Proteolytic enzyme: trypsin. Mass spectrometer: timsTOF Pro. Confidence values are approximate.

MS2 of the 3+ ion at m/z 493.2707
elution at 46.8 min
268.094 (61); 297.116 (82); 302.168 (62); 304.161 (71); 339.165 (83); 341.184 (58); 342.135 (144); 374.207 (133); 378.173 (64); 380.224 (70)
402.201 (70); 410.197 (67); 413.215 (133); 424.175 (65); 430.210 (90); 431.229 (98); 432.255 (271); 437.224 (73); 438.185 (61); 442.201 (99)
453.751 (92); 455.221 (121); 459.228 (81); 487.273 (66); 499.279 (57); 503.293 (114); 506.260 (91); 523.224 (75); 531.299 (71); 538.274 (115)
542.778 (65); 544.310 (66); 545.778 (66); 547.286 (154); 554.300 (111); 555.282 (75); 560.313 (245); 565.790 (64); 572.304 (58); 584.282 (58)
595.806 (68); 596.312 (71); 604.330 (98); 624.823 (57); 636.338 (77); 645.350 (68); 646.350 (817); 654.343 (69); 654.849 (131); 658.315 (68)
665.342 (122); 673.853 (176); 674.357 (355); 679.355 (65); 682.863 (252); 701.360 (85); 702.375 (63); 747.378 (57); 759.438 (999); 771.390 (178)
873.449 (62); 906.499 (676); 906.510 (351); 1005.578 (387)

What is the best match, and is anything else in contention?
LGTSNVFIVDKER (confident, 99%)

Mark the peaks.
y2 304.161
b4-H2O 341.184
y6++ 380.224
internal-TSNV 402.201
y3 432.255
y7++ 453.751
b5-H2O 455.221
precursor-H2O+++ 487.273
y8++ 503.293
a6 544.310
y4 547.286
b6-H2O 554.300
b6-NH3 555.282
y9++ 560.313
b6 572.304
y11-H2O++ 645.350
y5 646.350
y11++ 654.343
y12-H2O++ 673.853
y12-NH3++ 674.357
y12++ 682.863
b7-H2O 701.360
y6 759.438
y7 906.499
y8 1005.578

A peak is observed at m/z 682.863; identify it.
The ion y12++ accounts for m/z 682.863: the last 12 residues (GTSNVFIVDKER), charge 2+.

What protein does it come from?
SCO family protein (BKM63_09305, A0A1J7CJT8), residues 149 to 161; number of other genes with the same peptide: 1.

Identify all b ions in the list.
b6.